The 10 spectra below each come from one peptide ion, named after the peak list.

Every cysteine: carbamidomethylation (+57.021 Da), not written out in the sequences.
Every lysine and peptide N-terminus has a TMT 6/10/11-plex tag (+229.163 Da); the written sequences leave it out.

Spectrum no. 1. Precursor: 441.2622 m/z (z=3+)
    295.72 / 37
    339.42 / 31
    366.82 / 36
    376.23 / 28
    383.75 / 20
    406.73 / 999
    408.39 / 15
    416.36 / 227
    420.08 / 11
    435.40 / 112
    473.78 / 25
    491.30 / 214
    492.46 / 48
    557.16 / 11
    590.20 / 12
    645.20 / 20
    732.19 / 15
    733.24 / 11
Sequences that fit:
#1 SSGALSVDK: 0.99
Modified residues: only the fixed ones
Error: -0.5 ppm
Backbone bonds with an ion: 4 of 8
Protein match: Microtubule-associated protein 4 (Map4, P27546)
Neutral mass: 1320.765 Da
Assignments: 295.72 (y3(2+)) | 339.42 (y4(2+)) | 366.82 (b6(2+)) | 416.36 (b7(2+)) | 435.40 (p-H2O(3+)) | 473.78 (b8(2+)) | 491.30 (y2) | 492.46 (y2 13C) | 645.20 (b5)

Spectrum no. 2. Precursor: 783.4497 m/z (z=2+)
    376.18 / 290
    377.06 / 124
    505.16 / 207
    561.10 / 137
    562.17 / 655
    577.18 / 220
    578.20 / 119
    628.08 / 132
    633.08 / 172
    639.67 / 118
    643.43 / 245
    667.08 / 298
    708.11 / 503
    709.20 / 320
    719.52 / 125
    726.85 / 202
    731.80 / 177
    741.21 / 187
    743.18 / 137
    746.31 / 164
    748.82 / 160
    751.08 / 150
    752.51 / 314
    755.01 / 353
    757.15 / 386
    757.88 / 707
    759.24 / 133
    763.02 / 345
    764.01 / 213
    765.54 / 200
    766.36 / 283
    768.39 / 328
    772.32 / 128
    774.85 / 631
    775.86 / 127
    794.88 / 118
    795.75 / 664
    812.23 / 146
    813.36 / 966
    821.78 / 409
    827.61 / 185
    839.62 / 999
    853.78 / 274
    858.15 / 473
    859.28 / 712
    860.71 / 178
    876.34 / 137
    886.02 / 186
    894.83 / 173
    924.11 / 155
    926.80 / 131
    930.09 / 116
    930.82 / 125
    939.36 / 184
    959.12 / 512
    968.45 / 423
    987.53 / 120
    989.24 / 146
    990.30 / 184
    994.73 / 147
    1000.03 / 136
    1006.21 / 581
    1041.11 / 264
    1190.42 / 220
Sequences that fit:
#1 FSIMPAWQK: 0.90
Modified residues: only the fixed ones
Error: +0.4 ppm
Backbone bonds with an ion: 4 of 8
Protein match: Capping protein-inhibiting regulator of actin dynamics (Cracd, Q5PR69)
Neutral mass: 1564.885 Da
Assignments: 376.18 (y1) | 577.18 (b3) | 708.11 (b4) | 858.15 (y5) | 876.34 (b6) | 989.24 (y6) | 1190.42 (b8)

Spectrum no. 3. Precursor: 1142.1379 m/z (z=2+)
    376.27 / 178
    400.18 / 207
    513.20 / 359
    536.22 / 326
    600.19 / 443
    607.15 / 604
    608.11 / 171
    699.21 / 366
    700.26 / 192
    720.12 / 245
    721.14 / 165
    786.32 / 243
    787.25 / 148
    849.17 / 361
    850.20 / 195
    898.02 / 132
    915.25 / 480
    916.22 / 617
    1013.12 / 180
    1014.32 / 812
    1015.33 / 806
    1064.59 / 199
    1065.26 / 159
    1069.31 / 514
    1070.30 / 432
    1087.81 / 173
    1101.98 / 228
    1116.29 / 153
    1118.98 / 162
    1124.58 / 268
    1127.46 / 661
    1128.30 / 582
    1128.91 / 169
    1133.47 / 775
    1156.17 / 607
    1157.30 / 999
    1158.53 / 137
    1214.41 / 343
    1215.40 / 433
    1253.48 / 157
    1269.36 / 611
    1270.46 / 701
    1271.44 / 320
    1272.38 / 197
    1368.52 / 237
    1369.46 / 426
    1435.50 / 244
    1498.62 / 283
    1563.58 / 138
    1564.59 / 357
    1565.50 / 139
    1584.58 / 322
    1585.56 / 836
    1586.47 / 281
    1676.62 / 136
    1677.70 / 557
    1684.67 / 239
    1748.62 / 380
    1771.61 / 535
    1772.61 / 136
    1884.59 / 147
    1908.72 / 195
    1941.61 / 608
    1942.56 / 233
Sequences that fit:
#1 IGLSVSEVISGYEIACK: 0.99
Modified residues: only the fixed ones
Error: +0.6 ppm
Backbone bonds with an ion: 14 of 16
Neutral mass: 2282.261 Da
Assignments: 376.27 (y1) | 400.18 (b2) | 513.20 (b3) | 536.22 (y2) | 600.19 (b4) | 607.15 (y3) | 608.11 (y3 13C) | 699.21 (b5) | 700.26 (b5 13C) | 720.12 (y4) | 786.32 (b6) | 787.25 (b6 13C) | 849.17 (y5) | 850.20 (y5 13C) | 915.25 (b7) | 1014.32 (b8) | 1069.31 (y7) | 1070.30 (y7 13C) | 1127.46 (b9) | 1128.30 (b9 13C) | 1156.17 (y8) | 1214.41 (b10) | 1253.48 (b11-H2O) | 1269.36 (y9) | 1368.52 (y10) | 1563.58 (b13) | 1584.58 (y12) | 1676.62 (b14)

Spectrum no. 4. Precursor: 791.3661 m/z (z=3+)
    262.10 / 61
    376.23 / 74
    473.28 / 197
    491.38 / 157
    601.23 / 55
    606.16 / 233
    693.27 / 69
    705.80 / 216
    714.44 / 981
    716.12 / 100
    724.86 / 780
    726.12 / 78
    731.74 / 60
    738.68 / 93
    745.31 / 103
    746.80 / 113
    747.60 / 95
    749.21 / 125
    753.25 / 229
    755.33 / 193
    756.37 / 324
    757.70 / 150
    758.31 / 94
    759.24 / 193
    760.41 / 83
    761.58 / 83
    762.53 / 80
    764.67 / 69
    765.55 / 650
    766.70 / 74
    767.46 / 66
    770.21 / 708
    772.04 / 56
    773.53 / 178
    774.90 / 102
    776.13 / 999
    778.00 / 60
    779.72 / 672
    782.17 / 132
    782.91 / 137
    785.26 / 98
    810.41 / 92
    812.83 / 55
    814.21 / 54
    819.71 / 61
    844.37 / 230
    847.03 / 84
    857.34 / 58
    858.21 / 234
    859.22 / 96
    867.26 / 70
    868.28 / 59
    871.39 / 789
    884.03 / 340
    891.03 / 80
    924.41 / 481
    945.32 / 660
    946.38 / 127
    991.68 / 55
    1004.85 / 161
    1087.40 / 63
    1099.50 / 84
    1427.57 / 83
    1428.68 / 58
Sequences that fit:
#1 DTPDSLSPENYGNFDTQSR: 0.99
Modified residues: only the fixed ones
Error: -0.1 ppm
Backbone bonds with an ion: 12 of 18
Protein match: Protein Hook homolog 2 (Hook2, Q7TMK6)
Neutral mass: 2371.076 Da
Assignments: 262.10 (y2) | 473.28 (b7(2+) or y4-H2O) | 491.38 (y4) | 601.23 (y10(2+)) | 606.16 (y5) | 714.44 (y12(2+)) | 724.86 (b11(2+)) | 745.31 (b5) | 753.25 (y6) | 757.70 (y13(2+)) | 785.26 (p-H2O(3+)) | 810.41 (b13(2+)) | 814.21 (y14(2+)) | 858.21 (b6 or y15(2+)) | 867.26 (y7) | 884.03 (b14(2+)) | 924.41 (y8) | 945.32 (b7) | 946.38 (b7 13C) | 1087.40 (y9) | 1099.50 (b18(2+)) | 1427.57 (y12) | 1428.68 (y12 13C)

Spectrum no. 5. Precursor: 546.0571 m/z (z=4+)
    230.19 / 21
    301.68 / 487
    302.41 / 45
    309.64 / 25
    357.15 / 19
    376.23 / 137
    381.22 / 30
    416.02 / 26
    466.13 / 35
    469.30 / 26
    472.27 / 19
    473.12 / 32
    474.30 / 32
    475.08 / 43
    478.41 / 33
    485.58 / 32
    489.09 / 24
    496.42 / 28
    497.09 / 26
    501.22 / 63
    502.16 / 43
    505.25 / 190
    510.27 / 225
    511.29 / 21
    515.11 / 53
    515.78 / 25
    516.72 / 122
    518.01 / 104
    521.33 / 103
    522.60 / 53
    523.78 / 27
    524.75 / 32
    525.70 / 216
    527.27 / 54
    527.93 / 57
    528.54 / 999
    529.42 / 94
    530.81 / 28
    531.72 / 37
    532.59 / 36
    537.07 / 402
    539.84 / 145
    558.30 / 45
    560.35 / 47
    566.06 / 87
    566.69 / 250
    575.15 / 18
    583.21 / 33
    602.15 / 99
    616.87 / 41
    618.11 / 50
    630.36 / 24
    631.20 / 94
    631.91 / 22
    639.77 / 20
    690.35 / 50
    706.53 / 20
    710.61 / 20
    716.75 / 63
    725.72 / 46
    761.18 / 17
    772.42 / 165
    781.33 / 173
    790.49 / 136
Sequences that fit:
#1 YIAIASTTVETAEPEK: 0.99
Modified residues: only the fixed ones
Error: +0.5 ppm
Backbone bonds with an ion: 5 of 15
Protein match: Rab GDP dissociation inhibitor alpha (Gdi1, P50396)
Neutral mass: 2180.199 Da
Assignments: 301.68 (y3(2+)) | 376.23 (y1) | 505.25 (y2) | 516.72 (y7(2+) or b8-H2O(2+)) | 525.70 (b8(2+)) | 566.06 (y8(2+) or b9-H2O(2+)) | 602.15 (y3) | 616.87 (y9(2+)) | 781.33 (b13-H2O(2+)) | 790.49 (b13(2+))

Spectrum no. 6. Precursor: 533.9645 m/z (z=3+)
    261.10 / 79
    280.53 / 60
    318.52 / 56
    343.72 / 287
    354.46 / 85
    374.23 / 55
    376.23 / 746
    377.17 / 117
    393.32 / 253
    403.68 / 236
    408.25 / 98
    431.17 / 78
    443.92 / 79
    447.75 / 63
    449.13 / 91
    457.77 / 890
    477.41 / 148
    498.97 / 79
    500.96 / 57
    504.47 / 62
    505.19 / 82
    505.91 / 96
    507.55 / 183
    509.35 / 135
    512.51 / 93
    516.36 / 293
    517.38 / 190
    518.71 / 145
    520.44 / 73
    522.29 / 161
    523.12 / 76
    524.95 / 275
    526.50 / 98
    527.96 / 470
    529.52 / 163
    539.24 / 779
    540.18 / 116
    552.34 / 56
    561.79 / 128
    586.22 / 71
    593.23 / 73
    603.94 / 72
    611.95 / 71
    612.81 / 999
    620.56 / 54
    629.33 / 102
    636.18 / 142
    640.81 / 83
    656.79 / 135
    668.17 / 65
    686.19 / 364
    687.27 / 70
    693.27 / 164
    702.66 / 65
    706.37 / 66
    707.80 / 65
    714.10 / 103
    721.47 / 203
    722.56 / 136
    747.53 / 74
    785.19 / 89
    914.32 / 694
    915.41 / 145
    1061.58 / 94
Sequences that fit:
#1 LAGDQAEFYK: 0.99
Modified residues: only the fixed ones
Error: +0.4 ppm
Backbone bonds with an ion: 7 of 9
Protein match: Mitochondrial inner membrane protein OXA1L (Oxa1l, Q8BGA9)
Neutral mass: 1598.872 Da
Assignments: 343.72 (y3(2+)) | 376.23 (y1) | 377.17 (y1 13C) | 393.32 (b6(2+)) | 408.25 (y4(2+)) | 443.92 (y5(2+)) | 457.77 (b7(2+)) | 507.55 (y6(2+)) | 522.29 (y2-NH3 or b8-H2O(2+)) | 527.96 (p-H2O(3+)) | 539.24 (y2) | 540.18 (y2 13C) | 586.22 (b4) | 603.94 (b9-H2O(2+)) | 612.81 (b9(2+)) | 629.33 (y9(2+)) | 686.19 (y3) | 687.27 (y3 13C) | 785.19 (b6) | 914.32 (b7) | 915.41 (b7 13C) | 1061.58 (b8)

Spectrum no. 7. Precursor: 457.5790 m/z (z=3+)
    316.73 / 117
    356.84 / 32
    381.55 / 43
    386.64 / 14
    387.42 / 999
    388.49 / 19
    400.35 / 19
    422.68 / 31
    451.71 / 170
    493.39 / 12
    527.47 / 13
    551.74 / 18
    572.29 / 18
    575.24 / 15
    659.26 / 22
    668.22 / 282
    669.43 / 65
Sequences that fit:
#1 DTEHSGLVQR: 0.90
Modified residues: only the fixed ones
Error: -0.1 ppm
Backbone bonds with an ion: 2 of 9
Protein match: Golgin subfamily A member 4 (Golga4, Q91VW5)
Neutral mass: 1369.715 Da
Assignments: 356.84 (b4(2+)) | 451.71 (p-H2O(3+)) | 572.29 (y5) | 659.26 (y6)

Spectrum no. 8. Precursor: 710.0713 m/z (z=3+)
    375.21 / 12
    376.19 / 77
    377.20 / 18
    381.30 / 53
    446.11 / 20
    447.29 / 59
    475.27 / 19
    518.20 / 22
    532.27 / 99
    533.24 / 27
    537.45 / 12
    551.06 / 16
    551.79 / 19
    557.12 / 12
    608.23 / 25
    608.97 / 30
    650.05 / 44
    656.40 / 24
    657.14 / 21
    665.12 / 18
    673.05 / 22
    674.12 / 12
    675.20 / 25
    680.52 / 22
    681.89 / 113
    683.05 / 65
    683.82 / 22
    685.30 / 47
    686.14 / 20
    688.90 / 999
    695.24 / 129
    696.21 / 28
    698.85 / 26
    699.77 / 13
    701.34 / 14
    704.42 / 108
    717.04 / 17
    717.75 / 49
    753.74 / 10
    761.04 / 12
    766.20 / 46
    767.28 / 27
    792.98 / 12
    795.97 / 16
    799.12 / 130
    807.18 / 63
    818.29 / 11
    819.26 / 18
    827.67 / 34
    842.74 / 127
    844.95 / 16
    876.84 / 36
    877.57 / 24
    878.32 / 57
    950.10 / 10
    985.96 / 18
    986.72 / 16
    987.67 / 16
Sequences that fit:
#1 FRLDNLLNM(+15.99)AYGVK: 0.99
Modified residues: oxidation on M9
Error: +0.2 ppm
Backbone bonds with an ion: 5 of 13
Neutral mass: 2127.192 Da
Assignments: 376.19 (y1) | 532.27 (y3) | 608.23 (b8(2+)) | 681.89 (b9(2+)) | 695.24 (y4) | 696.21 (y4 13C) | 704.42 (p-H2O(3+)) | 799.12 (b11(2+))

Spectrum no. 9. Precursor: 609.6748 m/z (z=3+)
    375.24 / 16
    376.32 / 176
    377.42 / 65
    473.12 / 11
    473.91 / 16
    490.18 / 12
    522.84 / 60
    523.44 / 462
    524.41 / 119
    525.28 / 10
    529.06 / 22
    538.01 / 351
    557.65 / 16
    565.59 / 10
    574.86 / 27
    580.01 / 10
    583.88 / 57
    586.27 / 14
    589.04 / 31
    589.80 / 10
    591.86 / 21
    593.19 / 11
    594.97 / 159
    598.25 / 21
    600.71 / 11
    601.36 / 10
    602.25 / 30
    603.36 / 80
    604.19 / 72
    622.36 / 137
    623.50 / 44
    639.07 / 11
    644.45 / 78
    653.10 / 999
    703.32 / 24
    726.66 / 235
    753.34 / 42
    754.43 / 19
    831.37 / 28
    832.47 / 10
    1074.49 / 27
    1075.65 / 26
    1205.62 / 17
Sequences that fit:
#1 TGTLTQNEMVFK: 0.99
Modified residues: only the fixed ones
Error: +0.7 ppm
Backbone bonds with an ion: 7 of 11
Neutral mass: 1826.003 Da
Assignments: 376.32 (y1) | 523.44 (y2) | 524.41 (y2 13C) | 538.01 (b8(2+)) | 602.25 (b4) | 603.36 (b9(2+)) | 622.36 (y3) | 623.50 (y3 13C) | 653.10 (b10(2+)) | 703.32 (b5) | 726.66 (b11(2+)) | 753.34 (y4) | 754.43 (y4 13C) | 831.37 (b6) | 832.47 (b6 13C) | 1074.49 (b8)

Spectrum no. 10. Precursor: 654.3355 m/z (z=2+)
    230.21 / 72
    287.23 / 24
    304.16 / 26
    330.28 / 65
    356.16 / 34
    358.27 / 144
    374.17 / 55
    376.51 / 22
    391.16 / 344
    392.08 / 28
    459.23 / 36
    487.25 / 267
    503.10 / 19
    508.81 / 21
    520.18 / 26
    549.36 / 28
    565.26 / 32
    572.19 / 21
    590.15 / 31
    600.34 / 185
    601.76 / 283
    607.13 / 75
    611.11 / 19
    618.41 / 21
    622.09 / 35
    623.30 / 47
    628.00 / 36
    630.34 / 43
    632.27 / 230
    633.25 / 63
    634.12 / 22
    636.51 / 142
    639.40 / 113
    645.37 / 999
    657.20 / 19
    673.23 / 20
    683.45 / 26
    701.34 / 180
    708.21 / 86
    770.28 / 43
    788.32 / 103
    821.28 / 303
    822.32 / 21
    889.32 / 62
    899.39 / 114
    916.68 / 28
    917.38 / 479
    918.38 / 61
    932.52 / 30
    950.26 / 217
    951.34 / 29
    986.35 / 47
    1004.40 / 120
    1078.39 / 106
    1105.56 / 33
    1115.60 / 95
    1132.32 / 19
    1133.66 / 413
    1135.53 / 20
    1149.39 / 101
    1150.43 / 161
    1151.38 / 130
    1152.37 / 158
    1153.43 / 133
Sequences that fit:
#1 QELTSESER: 0.99
Modified residues: only the fixed ones
Error: -0.2 ppm
Backbone bonds with an ion: 8 of 8
Protein match: Adenylate kinase isoenzyme 5 (Ak5, Q920P5)
Neutral mass: 1306.656 Da
Assignments: 330.28 (a1) | 358.27 (b1) | 374.17 (y3-NH3) | 391.16 (y3) | 392.08 (y3 13C) | 459.23 (a2) | 487.25 (b2) | 503.10 (y4-NH3) | 520.18 (y4) | 572.19 (a3) | 590.15 (y5-NH3) | 600.34 (b3) | 607.13 (y5) | 645.37 (p-H2O(2+)) | 683.45 (b4-H2O) | 701.34 (b4) | 708.21 (y6) | 770.28 (b5-H2O) | 788.32 (b5) | 821.28 (y7) | 822.32 (y7 13C) | 899.39 (b6-H2O) | 917.38 (b6) | 918.38 (b6 13C) | 950.26 (y8) | 951.34 (y8 13C) | 986.35 (b7-H2O) | 1004.40 (b7) | 1105.56 (a8) | 1115.60 (b8-H2O) | 1133.66 (b8)

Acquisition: Sample from Mus musculus. Protease used: trypsin. Fragmentation was carried out by CID. Fragment masses are of low resolution, good to about 0.5 m/z.